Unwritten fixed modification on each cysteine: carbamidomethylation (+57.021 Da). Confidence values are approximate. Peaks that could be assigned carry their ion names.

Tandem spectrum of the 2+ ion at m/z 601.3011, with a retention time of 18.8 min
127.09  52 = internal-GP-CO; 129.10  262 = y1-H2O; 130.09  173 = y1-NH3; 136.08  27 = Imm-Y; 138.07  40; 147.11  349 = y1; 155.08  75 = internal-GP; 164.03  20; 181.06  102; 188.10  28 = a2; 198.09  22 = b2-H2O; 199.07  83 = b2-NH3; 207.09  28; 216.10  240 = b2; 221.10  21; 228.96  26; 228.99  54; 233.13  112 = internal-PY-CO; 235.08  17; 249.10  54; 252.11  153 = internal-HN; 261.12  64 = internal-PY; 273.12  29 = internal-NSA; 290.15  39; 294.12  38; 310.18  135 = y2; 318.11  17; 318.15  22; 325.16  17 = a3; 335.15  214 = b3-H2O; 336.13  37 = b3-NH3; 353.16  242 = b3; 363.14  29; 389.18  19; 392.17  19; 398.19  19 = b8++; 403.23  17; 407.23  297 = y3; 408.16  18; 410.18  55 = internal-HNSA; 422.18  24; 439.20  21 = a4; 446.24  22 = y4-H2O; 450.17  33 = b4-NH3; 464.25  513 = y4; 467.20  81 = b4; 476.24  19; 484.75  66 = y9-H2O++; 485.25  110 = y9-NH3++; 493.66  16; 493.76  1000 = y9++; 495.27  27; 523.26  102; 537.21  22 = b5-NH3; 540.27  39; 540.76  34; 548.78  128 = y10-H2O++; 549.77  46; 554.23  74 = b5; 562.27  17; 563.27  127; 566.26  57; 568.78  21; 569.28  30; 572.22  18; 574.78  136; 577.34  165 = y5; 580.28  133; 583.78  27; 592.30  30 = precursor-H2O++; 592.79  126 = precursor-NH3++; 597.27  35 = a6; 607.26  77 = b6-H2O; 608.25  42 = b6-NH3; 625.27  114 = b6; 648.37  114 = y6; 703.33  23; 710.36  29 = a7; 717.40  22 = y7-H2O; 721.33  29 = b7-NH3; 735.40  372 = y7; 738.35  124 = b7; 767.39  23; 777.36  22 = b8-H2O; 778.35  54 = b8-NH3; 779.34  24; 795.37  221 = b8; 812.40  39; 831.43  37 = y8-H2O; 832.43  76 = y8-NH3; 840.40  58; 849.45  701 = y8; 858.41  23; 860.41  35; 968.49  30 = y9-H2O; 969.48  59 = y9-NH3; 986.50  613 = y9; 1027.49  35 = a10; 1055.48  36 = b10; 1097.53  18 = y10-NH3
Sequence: SQHNSALGPYK, probability 99%
Modified residues: none
Formula: C52H80N16O17
Backbone bonds with an ion: 9 of 10
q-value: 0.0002
Precursor neutral mass: 1200.588 Da
Residues the ladder does not order: S1-Q2

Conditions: Sample conditions: organism: Metallosphaera javensis and Candidatus Micrarchaeota ARM-1; material: whole cells; treatment: co-culture with symbiont ARM-1. The proteins had been digested by trypsin. MS2 spectra: HCD, acquired on Orbitrap Exploris 480.